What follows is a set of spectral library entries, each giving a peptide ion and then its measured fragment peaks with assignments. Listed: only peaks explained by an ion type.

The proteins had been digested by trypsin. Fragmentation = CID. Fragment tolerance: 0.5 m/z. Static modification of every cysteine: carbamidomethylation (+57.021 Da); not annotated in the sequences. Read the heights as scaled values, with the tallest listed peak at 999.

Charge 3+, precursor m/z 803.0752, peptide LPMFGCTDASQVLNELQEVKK
765.71 / 999 (y20+++)
960.10 / 492 (y17++)
1033.57 / 378 (y18++)
1099.14 / 272 (y19++)
987.39 / 114 (y8)
743.49 / 93 (y13++)
988.45 / 90 (y8 M+1)
851.57 / 80 (y15++)
931.59 / 77 (y16++)
1017.53 / 61 (b18++)
357.21 / 55 (y3-NH3)
654.31 / 49 (b12++)
922.27 / 48 (b8)
1208.37 / 44 (b11)
993.31 / 38 (b9)
1147.54 / 35 (y20++)
Certainty: near certain, 99%

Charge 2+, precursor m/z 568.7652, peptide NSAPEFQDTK
864.35 / 999 (y7)
865.30 / 536 (y7 M+1)
273.10 / 332 (b3)
559.46 / 288 (prec-H2O++)
432.78 / 216 (y7++)
202.04 / 210 (b2)
935.35 / 186 (y8)
468.40 / 143 (y8++)
936.28 / 133 (y8 M+1)
184.95 / 59 (b2-NH3)
256.02 / 59 (b3-NH3)
254.99 / 43 (b3-H2O)
491.30 / 38 (y4)
889.33 / 37 (b8)
638.29 / 34 (y5)
248.01 / 34 (y2)
774.32 / 33 (b7)
363.10 / 30 (y3)
Certainty: near certain, 99%

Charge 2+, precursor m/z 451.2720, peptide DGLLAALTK
616.30 / 999 (y6)
503.21 / 743 (y5)
286.09 / 591 (b3)
399.11 / 494 (b4)
617.27 / 336 (y6 M+1)
504.22 / 262 (y5 M+1)
432.17 / 198 (y4)
258.03 / 170 (a3)
365.28 / 104 (y7++)
470.20 / 99 (b5)
400.15 / 81 (b4 M+1)
248.12 / 80 (y2)
654.20 / 76 (b7)
381.09 / 66 (b4-H2O)
361.10 / 60 (y3)
541.24 / 51 (b6)
173.05 / 42 (b2)
471.19 / 29 (b5 M+1)
655.16 / 24 (b7 M+1)
Certainty: near certain, 99%